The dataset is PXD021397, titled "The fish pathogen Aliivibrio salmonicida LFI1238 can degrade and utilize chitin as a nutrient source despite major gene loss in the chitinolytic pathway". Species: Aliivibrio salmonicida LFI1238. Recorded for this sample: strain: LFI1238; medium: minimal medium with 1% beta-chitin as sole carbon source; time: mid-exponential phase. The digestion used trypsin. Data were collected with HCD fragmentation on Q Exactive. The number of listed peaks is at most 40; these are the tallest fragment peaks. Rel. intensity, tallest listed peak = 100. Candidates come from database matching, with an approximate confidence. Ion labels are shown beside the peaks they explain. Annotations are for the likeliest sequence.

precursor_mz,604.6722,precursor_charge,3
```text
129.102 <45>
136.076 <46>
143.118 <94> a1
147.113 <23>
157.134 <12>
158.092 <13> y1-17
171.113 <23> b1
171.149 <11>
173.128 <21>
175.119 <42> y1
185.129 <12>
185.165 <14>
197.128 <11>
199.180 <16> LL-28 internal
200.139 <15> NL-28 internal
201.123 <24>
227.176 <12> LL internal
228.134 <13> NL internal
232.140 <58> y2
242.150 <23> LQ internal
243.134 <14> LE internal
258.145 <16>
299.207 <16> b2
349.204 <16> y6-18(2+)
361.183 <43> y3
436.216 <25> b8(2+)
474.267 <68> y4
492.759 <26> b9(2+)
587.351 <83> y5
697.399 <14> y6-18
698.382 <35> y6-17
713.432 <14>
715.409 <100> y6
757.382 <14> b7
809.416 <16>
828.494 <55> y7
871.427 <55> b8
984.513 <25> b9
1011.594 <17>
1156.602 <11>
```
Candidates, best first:
1. [Carbamidomethyl]-IKGNTGENLLQLLEGR	uncertain
2. IK[Carbamidomethyl]GNTGENLLQLLEGR	outside chance
Too few site-determining ions to place the modification firmly.
From protein: Small ribosomal subunit protein uS4 (rpsD, B6EPU8); Position in protein: 82-97; Protein's organism: Aliivibrio salmonicida; Neutral mass: 1810.995 Da